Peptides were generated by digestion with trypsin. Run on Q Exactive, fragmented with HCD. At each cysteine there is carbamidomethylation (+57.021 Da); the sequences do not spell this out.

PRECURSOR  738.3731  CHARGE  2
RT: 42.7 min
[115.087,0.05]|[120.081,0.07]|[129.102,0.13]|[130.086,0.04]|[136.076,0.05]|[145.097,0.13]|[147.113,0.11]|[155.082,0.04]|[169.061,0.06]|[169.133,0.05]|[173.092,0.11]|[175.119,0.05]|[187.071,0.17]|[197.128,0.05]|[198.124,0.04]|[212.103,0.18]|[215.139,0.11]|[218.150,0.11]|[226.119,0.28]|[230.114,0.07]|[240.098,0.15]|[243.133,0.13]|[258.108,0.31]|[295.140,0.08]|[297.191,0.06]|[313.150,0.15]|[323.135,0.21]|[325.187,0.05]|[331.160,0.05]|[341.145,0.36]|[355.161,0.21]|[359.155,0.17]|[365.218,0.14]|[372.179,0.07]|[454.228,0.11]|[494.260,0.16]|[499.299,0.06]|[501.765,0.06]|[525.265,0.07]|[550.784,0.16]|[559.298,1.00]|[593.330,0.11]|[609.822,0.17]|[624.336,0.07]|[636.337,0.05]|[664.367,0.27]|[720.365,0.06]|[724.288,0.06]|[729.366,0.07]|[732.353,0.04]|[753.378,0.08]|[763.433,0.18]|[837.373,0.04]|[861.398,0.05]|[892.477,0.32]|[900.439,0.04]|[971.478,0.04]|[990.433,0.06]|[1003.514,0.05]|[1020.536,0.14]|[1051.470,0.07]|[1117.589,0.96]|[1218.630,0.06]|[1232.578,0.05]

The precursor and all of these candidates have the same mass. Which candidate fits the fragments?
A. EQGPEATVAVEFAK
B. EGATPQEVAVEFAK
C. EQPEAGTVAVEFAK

B: EGATPQEVAVEFAK.

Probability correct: 99%
Identified fragments: 120.081 imm. F, 129.102 y(1)-H2O+, 130.086 y(1)-NH3+, 145.097 internal-AT-CO, 147.113 y(1)+, 155.082 internal-AT-H2O, 169.061 b(2)-H2O+, 173.092 internal-AT, 187.071 b(2)+, 198.124 internal-PQ-CO, 218.150 y(2)+, 226.119 internal-PQ, 230.114 a(3)+, 240.098 b(3)-H2O+, 258.108 b(3)+, 331.160 a(4)+, 341.145 b(4)-H2O+, 355.161 internal-PQE, 359.155 b(4)+, 365.218 y(3)+, 454.228 internal-PQEV, 494.260 y(4)+, 501.765 y(9)-H2O++, 525.265 internal-PQEVA, 550.784 y(10)-NH3++, 559.298 y(10)++, 593.330 y(5)+, 609.822 y(11)++, 624.336 internal-PQEVAV, 636.337 y(12)-H2O++, 664.367 y(6)+, 729.366 prec-H2O++, 763.433 y(7)+, 892.477 y(8)+, 1003.514 y(9)-NH3+, 1020.536 y(9)+, 1117.589 y(10)+, 1218.630 y(11)+